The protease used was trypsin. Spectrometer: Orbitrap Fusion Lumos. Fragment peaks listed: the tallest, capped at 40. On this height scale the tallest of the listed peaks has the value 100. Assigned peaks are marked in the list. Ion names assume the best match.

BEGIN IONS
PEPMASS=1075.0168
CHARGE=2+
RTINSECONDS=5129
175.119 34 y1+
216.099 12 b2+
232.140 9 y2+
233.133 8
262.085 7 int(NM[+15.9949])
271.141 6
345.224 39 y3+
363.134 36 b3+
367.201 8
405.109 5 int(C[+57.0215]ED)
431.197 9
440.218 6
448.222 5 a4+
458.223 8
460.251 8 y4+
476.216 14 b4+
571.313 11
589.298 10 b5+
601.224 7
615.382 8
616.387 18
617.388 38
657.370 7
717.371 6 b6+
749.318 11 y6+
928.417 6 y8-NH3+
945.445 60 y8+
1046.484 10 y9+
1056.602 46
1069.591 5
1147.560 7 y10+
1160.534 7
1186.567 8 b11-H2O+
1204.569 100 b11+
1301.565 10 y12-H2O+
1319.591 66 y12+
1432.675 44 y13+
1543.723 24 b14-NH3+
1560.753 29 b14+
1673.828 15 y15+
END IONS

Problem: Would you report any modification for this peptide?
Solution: Yes, the peptide carries oxidation on M3 and carbamidomethylation on C14.

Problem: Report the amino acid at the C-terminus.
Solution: R, that is, arginine.

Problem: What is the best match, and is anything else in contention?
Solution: TNM[+15.9949]LLQLDGTTPVC[+57.0215]EDIGR
Confidence in the match: 0.99

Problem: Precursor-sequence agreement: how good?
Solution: The calculated value is m/z 1075.0168, and the resulting error is 0.0 ppm.

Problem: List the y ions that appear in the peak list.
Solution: y1, y2, y3, y4, y6, y8, y9, y10, y12, y13 and y15.